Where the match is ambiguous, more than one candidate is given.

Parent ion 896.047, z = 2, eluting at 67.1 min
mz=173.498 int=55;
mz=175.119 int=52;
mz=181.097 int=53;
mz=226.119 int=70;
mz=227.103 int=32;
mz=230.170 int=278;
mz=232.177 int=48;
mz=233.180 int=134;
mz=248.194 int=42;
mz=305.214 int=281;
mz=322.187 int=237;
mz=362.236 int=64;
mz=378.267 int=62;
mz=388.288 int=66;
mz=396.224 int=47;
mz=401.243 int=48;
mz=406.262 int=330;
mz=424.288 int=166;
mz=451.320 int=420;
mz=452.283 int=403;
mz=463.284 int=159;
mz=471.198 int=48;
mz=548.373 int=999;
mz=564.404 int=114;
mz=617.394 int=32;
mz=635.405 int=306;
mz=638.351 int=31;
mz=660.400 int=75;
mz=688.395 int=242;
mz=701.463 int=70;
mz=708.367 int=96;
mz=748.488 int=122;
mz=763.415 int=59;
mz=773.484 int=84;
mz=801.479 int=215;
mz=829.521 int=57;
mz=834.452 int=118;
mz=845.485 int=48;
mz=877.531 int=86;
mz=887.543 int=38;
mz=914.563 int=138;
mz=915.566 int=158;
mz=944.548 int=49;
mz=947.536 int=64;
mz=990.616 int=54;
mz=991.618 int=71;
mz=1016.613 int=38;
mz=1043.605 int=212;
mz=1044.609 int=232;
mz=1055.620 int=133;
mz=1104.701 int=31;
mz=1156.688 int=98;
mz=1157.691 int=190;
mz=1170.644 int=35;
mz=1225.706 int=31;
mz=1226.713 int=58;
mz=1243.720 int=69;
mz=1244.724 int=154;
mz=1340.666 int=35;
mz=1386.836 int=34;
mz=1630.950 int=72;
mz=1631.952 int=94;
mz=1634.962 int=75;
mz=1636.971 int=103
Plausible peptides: {"[TMTpro]-TGPQLLELSPK[TMTpro]": 0.99}
PTMs: a TMTpro tag on the N-terminus and a TMTpro tag on K11
Formula: C69[13C]14H141N15[15N]4O23
Theoretical neutral mass: 1790.0799 Da
Observed mass: 1790.079 Da
Residues the ladder does not order: P3-Q4
What each peak is:
mz=173.498 int=55 ?;
mz=175.119 int=52 ?;
mz=181.097 int=53 ?;
mz=226.119 int=70 int PQ;
mz=227.103 int=32 ?;
mz=230.170 int=278 ?;
mz=232.177 int=48 ?;
mz=233.180 int=134 ?;
mz=248.194 int=42 ?;
mz=305.214 int=281 cleaved tag;
mz=322.187 int=237 ?;
mz=362.236 int=64 ?;
mz=378.267 int=62 a1+;
mz=388.288 int=66 ?;
mz=396.224 int=47 int GPQL;
mz=401.243 int=48 ?;
mz=406.262 int=330 b1+;
mz=424.288 int=166 ?;
mz=451.320 int=420 y1+;
mz=452.283 int=403 ?;
mz=463.284 int=159 b2+;
mz=471.198 int=48 ?;
mz=548.373 int=999 y2+;
mz=564.404 int=114 ?;
mz=617.394 int=32 y3-H2O+;
mz=635.405 int=306 y3+;
mz=638.351 int=31 ?;
mz=660.400 int=75 a4+;
mz=688.395 int=242 b4+;
mz=701.463 int=70 ?;
mz=708.367 int=96 ?;
mz=748.488 int=122 y4+;
mz=763.415 int=59 ?;
mz=773.484 int=84 a5+;
mz=801.479 int=215 b5+;
mz=829.521 int=57 ?;
mz=834.452 int=118 ?;
mz=845.485 int=48 ?;
mz=877.531 int=86 y5+;
mz=887.543 int=38 ?;
mz=914.563 int=138 b6+;
mz=915.566 int=158 b6+ isotope;
mz=944.548 int=49 ?;
mz=947.536 int=64 ?;
mz=990.616 int=54 y6+;
mz=991.618 int=71 ?;
mz=1016.613 int=38 ?;
mz=1043.605 int=212 b7+;
mz=1044.609 int=232 b7+ isotope;
mz=1055.620 int=133 ?;
mz=1104.701 int=31 ?;
mz=1156.688 int=98 b8+;
mz=1157.691 int=190 ?;
mz=1170.644 int=35 ?;
mz=1225.706 int=31 b9-H2O+;
mz=1226.713 int=58 ?;
mz=1243.720 int=69 b9+;
mz=1244.724 int=154 ?;
mz=1340.666 int=35 ?;
mz=1386.836 int=34 ?;
mz=1630.950 int=72 ?;
mz=1631.952 int=94 ?;
mz=1634.962 int=75 ?;
mz=1636.971 int=103 ?

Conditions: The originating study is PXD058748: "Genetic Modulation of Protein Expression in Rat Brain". The analysed material came from Rattus norvegicus. The sample: material: whole brain. Digest: trypsin. The mass spectrometer used was Orbitrap Fusion, with HCD as the fragmentation method.